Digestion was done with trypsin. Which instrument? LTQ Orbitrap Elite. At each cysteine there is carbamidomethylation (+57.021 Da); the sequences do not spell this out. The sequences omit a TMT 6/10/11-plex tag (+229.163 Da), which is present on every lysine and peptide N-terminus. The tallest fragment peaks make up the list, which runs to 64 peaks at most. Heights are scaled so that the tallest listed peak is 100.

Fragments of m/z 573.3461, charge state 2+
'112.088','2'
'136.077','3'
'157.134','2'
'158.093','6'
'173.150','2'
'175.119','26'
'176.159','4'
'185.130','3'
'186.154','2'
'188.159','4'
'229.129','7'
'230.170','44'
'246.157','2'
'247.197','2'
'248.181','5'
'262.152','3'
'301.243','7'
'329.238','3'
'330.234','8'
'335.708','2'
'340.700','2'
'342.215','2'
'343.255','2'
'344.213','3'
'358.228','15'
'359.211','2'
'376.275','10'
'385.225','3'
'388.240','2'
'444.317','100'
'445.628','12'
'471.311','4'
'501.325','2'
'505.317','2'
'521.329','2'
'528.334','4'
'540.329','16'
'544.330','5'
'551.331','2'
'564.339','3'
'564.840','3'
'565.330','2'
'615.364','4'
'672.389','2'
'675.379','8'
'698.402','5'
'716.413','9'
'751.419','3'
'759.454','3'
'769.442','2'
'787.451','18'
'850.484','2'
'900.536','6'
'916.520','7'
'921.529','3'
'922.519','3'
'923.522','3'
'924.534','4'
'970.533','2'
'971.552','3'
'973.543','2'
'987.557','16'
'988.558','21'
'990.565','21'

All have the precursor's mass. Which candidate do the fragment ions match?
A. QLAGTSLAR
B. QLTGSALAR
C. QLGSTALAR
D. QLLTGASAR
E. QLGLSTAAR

The peptide is QLGSTALAR (C). How many b and y ions match? 7 for A, 8 for B, 10 for C, 6 for D and 7 for E.

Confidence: 0.99
Identified fragments: 175.12 y1 +R, 246.16 y2 +A, 675.38 y7, 358.23 b1 +Q, 471.31 b2 +L, 528.33 b3 +G, 615.36 b4 +S, 716.41 b5 +T, 787.45 b6 +A, 900.54 b7 +L, 158.09 y1-NH3, 229.13 y2-NH3, 342.22 y3-NH3, 698.40 b5-H2O, 769.44 b6-H2O, 330.23 a1, 759.45 a6, 564.34 p-H2O^2+, 112.09 R-NH3 immonium, 230.17 whole tag, 564.84 p-H2O^2+ M+1